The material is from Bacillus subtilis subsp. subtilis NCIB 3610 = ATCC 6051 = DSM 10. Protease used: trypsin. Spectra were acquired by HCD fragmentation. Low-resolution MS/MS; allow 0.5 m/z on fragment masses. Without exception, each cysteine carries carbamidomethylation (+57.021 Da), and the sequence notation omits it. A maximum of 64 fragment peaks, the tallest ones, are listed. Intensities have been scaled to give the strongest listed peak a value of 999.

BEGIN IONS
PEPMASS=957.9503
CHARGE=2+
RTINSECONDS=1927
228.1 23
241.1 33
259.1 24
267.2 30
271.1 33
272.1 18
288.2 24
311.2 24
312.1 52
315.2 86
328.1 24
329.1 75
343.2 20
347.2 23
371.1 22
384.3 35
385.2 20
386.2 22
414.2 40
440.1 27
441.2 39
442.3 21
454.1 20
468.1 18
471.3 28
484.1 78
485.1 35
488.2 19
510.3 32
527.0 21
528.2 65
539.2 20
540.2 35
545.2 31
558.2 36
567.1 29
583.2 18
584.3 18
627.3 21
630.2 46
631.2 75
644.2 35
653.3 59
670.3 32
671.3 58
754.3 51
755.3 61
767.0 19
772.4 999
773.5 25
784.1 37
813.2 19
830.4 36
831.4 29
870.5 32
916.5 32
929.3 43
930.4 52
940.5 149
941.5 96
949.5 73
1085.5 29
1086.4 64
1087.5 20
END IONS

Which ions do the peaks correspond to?
347.2 y3
484.1 y4
670.3 y6
545.2 b5
653.3 y6-NH3
311.2 b3-H2O
312.1 b3-NH3
440.1 b4-H2O
441.2 b4-NH3
528.2 b5-NH3

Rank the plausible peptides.
  QAEESGLDGVVCSVHEAK: 99%

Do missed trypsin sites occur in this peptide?
Missed sites: 0.

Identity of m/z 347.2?
The signal at m/z 347.2 is annotated y3: the last 3 residues (EAK), charge 1+.

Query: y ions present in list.
y3, y4 and y6.

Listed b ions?
b5.